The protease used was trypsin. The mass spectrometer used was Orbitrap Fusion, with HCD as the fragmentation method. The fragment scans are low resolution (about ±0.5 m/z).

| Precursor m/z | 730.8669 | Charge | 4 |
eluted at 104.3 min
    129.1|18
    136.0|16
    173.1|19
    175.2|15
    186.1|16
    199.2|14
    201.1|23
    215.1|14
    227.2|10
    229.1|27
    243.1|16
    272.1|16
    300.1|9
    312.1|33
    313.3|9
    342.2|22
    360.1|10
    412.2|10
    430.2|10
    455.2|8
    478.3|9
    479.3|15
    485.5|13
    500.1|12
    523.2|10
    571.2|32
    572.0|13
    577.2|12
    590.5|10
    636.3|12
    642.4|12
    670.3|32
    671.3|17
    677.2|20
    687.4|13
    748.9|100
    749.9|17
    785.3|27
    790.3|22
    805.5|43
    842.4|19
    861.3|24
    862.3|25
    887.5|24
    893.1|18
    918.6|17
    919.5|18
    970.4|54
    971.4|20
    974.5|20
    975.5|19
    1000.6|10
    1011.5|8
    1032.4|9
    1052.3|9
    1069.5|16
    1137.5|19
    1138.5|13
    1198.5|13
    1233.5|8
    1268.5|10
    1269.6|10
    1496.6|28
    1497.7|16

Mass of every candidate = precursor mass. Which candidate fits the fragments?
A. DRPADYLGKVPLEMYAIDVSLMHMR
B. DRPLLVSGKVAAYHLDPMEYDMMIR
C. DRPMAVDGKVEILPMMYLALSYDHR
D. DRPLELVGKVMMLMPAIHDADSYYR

Option C: DRPMAVDGKVEILPMMYLALSYDHR. How many b and y ions does each candidate match? 5 for A, 5 for B, 25 for C and 5 for D.

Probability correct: 99%
Annotation: 175.2 -> y1+ | 312.1 -> y2+ | 677.2 -> y5+ | 790.3 -> y6+ | 861.3 -> y7+ | 974.5 -> y8+ | 1137.5 -> y9+ | 1268.5 -> y10+ | 1496.6 -> y12+ | 748.9 -> y12++ | 805.5 -> y13++ | 862.3 -> y14++ | 272.1 -> b2+ | 500.1 -> b4+ | 571.2 -> b5+ | 670.3 -> b6+ | 785.3 -> b7+ | 842.4 -> b8+ | 970.4 -> b9+ | 1069.5 -> b10+ | 1198.5 -> b11+ | 136.0 -> Y immonium | 572.0 -> b5+ isotope | 671.3 -> b6+ isotope | 971.4 -> b9+ isotope | 1138.5 -> y9+ isotope | 1269.6 -> y10+ isotope | 1497.7 -> y12+ isotope